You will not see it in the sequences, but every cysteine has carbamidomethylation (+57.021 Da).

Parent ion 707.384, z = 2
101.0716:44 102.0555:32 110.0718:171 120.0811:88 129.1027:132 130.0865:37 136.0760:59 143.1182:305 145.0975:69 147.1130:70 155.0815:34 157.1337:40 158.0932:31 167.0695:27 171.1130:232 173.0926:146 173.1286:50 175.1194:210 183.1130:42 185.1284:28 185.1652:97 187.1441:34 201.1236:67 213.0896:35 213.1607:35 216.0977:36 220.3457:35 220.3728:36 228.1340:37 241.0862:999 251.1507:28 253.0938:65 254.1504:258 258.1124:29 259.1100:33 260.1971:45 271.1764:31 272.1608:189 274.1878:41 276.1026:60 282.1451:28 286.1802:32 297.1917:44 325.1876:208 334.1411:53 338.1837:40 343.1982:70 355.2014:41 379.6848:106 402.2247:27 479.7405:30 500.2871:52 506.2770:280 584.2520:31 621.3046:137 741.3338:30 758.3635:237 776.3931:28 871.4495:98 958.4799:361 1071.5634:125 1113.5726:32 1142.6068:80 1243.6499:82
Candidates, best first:
  AVTAISIHDSMIR [0.99]
Explained intensity: 62%; Backbone bonds with an ion: 9 of 12; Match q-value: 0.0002; Neutral mass: 1412.753 Da; Order not shown by the fragments: A1-V2, S10-I12
Peak labels: 175.1194 = y1, 506.2770 = y4, 621.3046 = y5, 758.3635 = y6, 379.6848 = y6^2, 871.4495 = y7, 958.4799 = y8, 479.7405 = y8^2, 1071.5634 = y9, 1142.6068 = y10, 1243.6499 = y11, 171.1130 = b2, 272.1608 = b3, 343.1982 = b4, 158.0932 = y1-NH3, 271.1764 = y2-NH3, 741.3338 = y6-NH3, 254.1504 = b3-H2O, 325.1876 = b4-H2O, 143.1182 = a2, 145.0975 = internal-TA-CO, 155.0815 = internal-TA-H2O, 157.1337 = internal-AI-CO, 173.0926 = internal-TA, 173.1286 = internal-VT-CO, 183.1130 = internal-VT-H2O, 185.1284 = internal-AI, 201.1236 = internal-VT, 251.1507 = internal-IH, 253.0938 = internal-HD, 338.1837 = internal-SIH, 110.0718 = Imm-H

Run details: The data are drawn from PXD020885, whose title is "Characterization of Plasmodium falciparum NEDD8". Taxonomy: Saccharomyces cerevisiae. Sample details: strain: BY4741; material: anti-HA immunoprecipitate of cell lysate; genotype: rub1 deletion expressing HA-tagged P. falciparum NEDD8; treatment: anti-HA immunoprecipitation; medium: YPD; extract: in-gel tryptic digest. Digestion of the proteins employed trypsin. Spectra were acquired by HCD fragmentation; the instrument was Q Exactive HF.